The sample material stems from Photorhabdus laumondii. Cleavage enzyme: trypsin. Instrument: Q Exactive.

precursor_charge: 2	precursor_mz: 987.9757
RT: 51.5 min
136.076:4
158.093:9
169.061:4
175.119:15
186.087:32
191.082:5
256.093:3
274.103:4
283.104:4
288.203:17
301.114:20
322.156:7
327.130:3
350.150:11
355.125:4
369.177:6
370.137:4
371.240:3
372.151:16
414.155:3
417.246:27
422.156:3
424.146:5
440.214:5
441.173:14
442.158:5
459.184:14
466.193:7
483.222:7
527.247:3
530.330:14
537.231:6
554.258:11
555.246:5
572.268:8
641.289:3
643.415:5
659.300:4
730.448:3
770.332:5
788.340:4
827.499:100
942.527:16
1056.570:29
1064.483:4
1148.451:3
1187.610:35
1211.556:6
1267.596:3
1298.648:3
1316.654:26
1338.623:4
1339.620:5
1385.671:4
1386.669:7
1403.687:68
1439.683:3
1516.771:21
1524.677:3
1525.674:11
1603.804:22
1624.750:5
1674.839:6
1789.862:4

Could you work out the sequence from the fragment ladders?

With a charge of 2+, the precursor at m/z 987.9757 amounts to 1973.937 Da as a neutral molecule.

Series: y; read from: C-terminus; start: water plus a proton (19.018):
y1 175.119: +156.101 = R
y2 288.203: +113.084 = L/I
y3 417.246: +129.043 = E
y4 530.330: +113.084 = L/I
y5 643.415: +113.085 = L/I
y6 730.448: +87.033 = S
y7 827.499: +97.051 = P
y8 942.527: +115.028 = D
y9 1056.570: +114.043 = N
y10 1187.610: +131.040 = M
y11 1316.654: +129.044 = E
y12 1403.687: +87.033 = S
y13 1516.771: +113.084 = L/I
y14 1603.804: +87.033 = S
y15 1674.839: +71.035 = A
y16 1789.862: +115.023 = D
From the last y ion to the intact peptide (MH+): 185.08 = a gap that may be A + N, or G + Q (this step gives no order)

b ladder as read from the N-terminus, with a proton (1.007) as the base:
b2 186.087: +185.080 = a gap that may be A + N, or G + Q (this step gives no order)
b3 301.114: +115.027 = D
b4 372.151: +71.037 = A
b5 459.184: +87.033 = S
b6 572.268: +113.084 = L/I
b7 659.300: +87.032 = S
b8 788.340: +129.040 = E
b ion 1148.451: +360.111 = an open gap

The steps fix <gap 185.080>DASLSEMNDPSLLELR, where a mass stands for residues that they leave open. Leu and Ile weigh the same, so both are written L.

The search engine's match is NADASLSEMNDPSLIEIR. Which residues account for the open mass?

- NA: calculated 185.080, observed 185.080
Whole peptide: calculated 1973.936 Da, measured 1973.937.

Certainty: 99%
Assigned peaks:
158.093  a2+
169.061  b2-NH3+
175.119  y1+
186.087  b2+
256.093  internal-DAS-H2O
274.103  internal-DAS
283.104  b3-H2O+
288.203  y2+
301.114  b3+
327.130  internal-NDP
355.125  b4-NH3+
372.151  b4+
417.246  y3+
441.173  b5-H2O+
442.158  b5-NH3+
459.184  b5+
530.330  y4+
554.258  b6-H2O+
555.246  b6-NH3+
572.268  b6+
641.289  b7-H2O+
643.415  y5+
659.300  b7+
730.448  y6+
770.332  b8-H2O+
788.340  b8+
827.499  y7+
942.527  y8+
1056.570  y9+
1148.451  b11+
1187.610  y10+
1298.648  y11-H2O+
1316.654  y11+
1385.671  y12-H2O+
1386.669  y12-NH3+
1403.687  y12+
1516.771  y13+
1603.804  y14+
1674.839  y15+
1789.862  y16+